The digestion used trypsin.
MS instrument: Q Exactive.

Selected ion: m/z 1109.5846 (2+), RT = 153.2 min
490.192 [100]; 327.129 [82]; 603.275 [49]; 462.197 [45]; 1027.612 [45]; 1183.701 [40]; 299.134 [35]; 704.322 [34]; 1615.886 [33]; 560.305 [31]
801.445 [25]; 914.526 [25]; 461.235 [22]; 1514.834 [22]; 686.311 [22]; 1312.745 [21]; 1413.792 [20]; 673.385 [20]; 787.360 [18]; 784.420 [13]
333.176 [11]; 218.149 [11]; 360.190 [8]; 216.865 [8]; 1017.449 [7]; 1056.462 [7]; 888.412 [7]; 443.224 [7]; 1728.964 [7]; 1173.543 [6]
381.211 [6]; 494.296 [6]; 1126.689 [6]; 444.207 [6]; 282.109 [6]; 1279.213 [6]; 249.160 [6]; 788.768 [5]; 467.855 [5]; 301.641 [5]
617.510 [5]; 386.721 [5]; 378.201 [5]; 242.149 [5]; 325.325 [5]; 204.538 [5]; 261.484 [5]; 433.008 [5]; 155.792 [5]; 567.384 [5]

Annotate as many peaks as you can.
y2 = 218.149, y3 = 333.176, y4 = 461.235, y5 = 560.305, y6 = 673.385, y7 = 801.445, y8 = 914.526, y9 = 1027.612, y10 = 1126.689, y11 = 1183.701, y12 = 1312.745, y13 = 1413.792, y14 = 1514.834, y15 = 1615.886, y16 = 1728.964, b4 = 327.129, b5 = 490.192, b6 = 603.275, b7 = 704.322, y4-H2O = 443.224, y4-NH3 = 444.207, y7-NH3 = 784.420, b7-H2O = 686.311, b8-H2O = 787.360, b9-H2O = 888.412, b10-H2O = 1017.449, b12-H2O = 1173.543, a4 = 299.134, a5 = 462.197, int(LQ) = 242.149, int(YLT-H2O) = 360.190, int(YLT) = 378.201

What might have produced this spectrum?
{"[Gln->pyro-Glu]-QSGAYLTTTEGVLLQLVQDAK": "very high, 99%"}

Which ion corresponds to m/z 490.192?
At m/z 490.192: b5, corresponding to the first 5 residues (QSGAY), charge 1+.

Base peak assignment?
The signal at m/z 490.192 corresponds to b5, namely the first 5 residues (QSGAY), charge 1+.

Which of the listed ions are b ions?
b4, b5, b6 and b7.